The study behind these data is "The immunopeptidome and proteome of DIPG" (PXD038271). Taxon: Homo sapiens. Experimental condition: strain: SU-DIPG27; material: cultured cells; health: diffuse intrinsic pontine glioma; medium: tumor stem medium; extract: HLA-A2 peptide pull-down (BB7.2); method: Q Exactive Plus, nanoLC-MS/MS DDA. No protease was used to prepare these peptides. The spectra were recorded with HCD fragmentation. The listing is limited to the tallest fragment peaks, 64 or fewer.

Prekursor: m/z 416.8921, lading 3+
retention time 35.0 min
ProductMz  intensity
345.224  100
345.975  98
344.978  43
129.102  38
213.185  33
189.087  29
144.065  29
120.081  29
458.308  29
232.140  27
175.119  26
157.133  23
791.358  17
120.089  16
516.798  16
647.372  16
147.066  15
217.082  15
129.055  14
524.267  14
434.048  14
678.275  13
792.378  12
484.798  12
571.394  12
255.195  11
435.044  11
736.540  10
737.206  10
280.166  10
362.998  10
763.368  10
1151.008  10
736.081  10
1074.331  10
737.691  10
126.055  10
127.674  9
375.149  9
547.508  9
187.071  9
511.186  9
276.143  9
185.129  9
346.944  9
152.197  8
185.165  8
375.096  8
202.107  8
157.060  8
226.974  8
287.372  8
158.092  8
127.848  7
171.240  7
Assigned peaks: 175.119 = y1 +R, 232.140 = y2 +G, 345.224 = y3 +I, 458.308 = y4 +L, 571.394 = y5 +I, 516.798 = y9^2, 217.082 = b2 +DT, 678.275 = b6, 791.358 = b7 +I, 158.092 = y1-NH3, 484.798 = y9-CH4SO^2, 189.087 = a2, 763.368 = a7
Candidate: DTGEKM[Oxidation]ILIGR
P(correct): 0.99
Modifications: oxidation on M6 | Calculated mass: 1247.6544 Da | Matched intensity: 33% | Backbone bonds with an ion: 6 of 10 | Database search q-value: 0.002 | From protein: Sideroflexin-1 (SFXN1, Q9H9B4) | Protein positions: 82-92 | Protein's organism: Homo sapiens